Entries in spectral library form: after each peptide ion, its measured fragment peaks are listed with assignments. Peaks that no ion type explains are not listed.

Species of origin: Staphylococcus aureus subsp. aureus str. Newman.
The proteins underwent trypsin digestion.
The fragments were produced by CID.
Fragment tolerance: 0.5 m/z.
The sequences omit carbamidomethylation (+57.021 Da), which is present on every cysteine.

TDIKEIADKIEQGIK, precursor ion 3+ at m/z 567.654
(217.12) 3 "b2"
(317.34) 2 "y3"
(408.48) 12 "y7^2+"
(445.34) 6 "y4"
(495.83) 100 "y13^3+"
(534.19) 13 "y14^3+"
(555.67) 13 "b10-H2O^2+"
(557.76) 14 "y10^2+"
(574.35) 9 "y5"
(587.43) 5 "b5"
(613.60) 16 "y11-H2O^2+"
(622.55) 46 "y11^2+"
(686.65) 49 "y12^2+"
(743.22) 48 "y13^2+"
(771.51) 5 "b7"
(815.57) 3 "y7"
(886.58) 9 "b8"
(887.61) 2 "b8 13C"
(1014.73) 2 "b9"
Confidence in the match: 0.99

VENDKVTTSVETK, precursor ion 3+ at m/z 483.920
(229.21) 9 "b2"
(248.21) 6 "y2"
(377.24) 2 "y3"
(563.37) 11 "y5"
(586.32) 3 "b5"
(611.45) 100 "y11^2+"
(664.47) 11 "y6"
(666.99) 10 "y12-H2O^2+"
(675.90) 39 "y12^2+"
(685.49) 3 "b6"
(765.55) 5 "y7"
(786.51) 2 "b7"
Confidence in the match: 0.99